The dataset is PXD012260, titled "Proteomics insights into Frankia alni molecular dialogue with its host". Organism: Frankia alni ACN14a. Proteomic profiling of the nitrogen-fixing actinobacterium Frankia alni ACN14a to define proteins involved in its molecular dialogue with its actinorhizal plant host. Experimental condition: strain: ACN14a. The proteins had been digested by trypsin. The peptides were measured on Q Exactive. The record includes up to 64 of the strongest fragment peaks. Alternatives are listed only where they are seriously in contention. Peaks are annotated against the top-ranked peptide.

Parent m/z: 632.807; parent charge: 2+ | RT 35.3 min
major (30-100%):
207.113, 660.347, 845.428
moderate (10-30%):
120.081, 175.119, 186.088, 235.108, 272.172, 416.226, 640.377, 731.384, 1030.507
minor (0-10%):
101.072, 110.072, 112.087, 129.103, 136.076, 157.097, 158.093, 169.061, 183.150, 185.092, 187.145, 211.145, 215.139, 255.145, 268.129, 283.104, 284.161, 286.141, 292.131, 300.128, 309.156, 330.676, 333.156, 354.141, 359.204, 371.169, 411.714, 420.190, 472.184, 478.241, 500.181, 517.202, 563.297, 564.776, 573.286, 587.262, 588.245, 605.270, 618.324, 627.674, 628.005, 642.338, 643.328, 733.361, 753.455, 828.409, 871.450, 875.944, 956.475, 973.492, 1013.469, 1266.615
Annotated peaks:
mz,ion
101.072,imm(Q)
112.087,imm(R-NH3)
120.081,imm(F)
157.097,internal-SP-CO
158.093,y1-NH3
175.119,y1
185.092,internal-SP
186.088,internal-GQ
207.113,a2
235.108,b2
255.145,y2-NH3
272.172,y2
292.131,b3
300.128,internal-GQN
330.676,y6 2+
333.156,internal-FGQ
359.204,y3
371.169,internal-GQNA
416.226,y4
420.190,b4
478.241,y9-H2O 2+
517.202,b5-NH3
563.297,y5
587.262,b6-H2O
588.245,b6-NH3
605.270,b6
642.338,y6-H2O
643.328,y6-NH3
660.347,y6
731.384,y7
828.409,y8-NH3
845.428,y8
973.492,y9
1030.507,y10
Plausible peptides:
* SFGQNAPFGSPR [0.99]
Mods: none
Matched intensity: 76%
Source protein: Tyrosinase (Monophenol monooxygenase) (FRAAL0531, Q0RT95)
Protein's organism: Frankia alni
Observed mass: 1263.599 Da